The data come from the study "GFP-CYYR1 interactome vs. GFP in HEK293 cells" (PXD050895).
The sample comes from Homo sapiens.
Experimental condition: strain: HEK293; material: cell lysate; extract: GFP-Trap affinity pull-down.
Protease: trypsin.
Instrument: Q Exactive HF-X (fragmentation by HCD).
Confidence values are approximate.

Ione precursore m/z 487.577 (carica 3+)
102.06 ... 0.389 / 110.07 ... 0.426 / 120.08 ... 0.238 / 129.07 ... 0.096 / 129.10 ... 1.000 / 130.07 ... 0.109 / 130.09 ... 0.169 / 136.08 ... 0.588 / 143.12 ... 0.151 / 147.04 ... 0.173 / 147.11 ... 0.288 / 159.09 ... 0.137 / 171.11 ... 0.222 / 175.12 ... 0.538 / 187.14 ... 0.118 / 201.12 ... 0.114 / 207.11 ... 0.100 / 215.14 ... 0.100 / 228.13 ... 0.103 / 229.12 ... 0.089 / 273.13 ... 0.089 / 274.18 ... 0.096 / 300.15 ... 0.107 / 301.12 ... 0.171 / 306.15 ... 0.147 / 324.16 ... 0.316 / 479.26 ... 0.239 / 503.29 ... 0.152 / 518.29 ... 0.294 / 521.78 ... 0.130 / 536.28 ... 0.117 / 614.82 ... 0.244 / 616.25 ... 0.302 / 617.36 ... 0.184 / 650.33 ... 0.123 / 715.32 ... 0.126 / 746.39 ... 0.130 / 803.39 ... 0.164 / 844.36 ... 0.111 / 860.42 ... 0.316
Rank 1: HYWEVEVGDKAK (90%)
PTMs: none
Monoisotopic mass: 1459.7096 Da
Explained intensity: 48%
Cleavages seen: 5 of 11
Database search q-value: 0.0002
Source protein: Zinc finger protein RFP (TRIM27, P14373)
Location: 371-382
Taxon: Homo sapiens
Residues whose order the peaks leave open: H1-E4, G8-A11
Fragment matches:
102.06 ... 0.389 "imm. E" / 110.07 ... 0.426 "imm. H" / 120.08 ... 0.238 "unknown" / 129.07 ... 0.096 "unknown" / 129.10 ... 1.000 "y1-H2O" / 130.07 ... 0.109 "unknown" / 130.09 ... 0.169 "y1-NH3" / 136.08 ... 0.588 "imm. Y" / 143.12 ... 0.151 "unknown" / 147.04 ... 0.173 "unknown" / 147.11 ... 0.288 "y1" / 159.09 ... 0.137 "imm. W" / 171.11 ... 0.222 "unknown" / 175.12 ... 0.538 "unknown" / 187.14 ... 0.118 "unknown" / 201.12 ... 0.114 "y2-NH3" / 207.11 ... 0.100 "unknown" / 215.14 ... 0.100 "unknown" / 228.13 ... 0.103 "unknown" / 229.12 ... 0.089 "unknown" / 273.13 ... 0.089 "a2" / 274.18 ... 0.096 "unknown" / 300.15 ... 0.107 "unknown" / 301.12 ... 0.171 "unknown" / 306.15 ... 0.147 "unknown" / 324.16 ... 0.316 "unknown" / 479.26 ... 0.239 "unknown" / 503.29 ... 0.152 "unknown" / 518.29 ... 0.294 "y5" / 521.78 ... 0.130 "unknown" / 536.28 ... 0.117 "unknown" / 614.82 ... 0.244 "unknown" / 616.25 ... 0.302 "b4" / 617.36 ... 0.184 "y6" / 650.33 ... 0.123 "unknown" / 715.32 ... 0.126 "b5" / 746.39 ... 0.130 "unknown" / 803.39 ... 0.164 "unknown" / 844.36 ... 0.111 "b6" / 860.42 ... 0.316 "unknown"